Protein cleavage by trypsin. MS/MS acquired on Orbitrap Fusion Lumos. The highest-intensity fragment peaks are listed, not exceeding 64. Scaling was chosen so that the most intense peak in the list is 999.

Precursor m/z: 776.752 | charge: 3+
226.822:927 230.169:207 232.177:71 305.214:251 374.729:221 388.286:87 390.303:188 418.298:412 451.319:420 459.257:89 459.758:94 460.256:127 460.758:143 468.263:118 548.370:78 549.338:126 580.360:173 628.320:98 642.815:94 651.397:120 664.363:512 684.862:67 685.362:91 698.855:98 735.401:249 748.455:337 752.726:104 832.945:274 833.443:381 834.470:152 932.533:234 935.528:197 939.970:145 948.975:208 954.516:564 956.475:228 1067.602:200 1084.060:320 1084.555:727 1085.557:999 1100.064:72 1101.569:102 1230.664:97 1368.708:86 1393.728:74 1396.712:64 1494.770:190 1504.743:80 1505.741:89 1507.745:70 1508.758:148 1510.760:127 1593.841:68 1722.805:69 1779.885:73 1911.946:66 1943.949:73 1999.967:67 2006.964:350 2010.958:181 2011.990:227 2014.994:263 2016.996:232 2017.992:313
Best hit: none found
Measured neutral mass: 2327.234 Da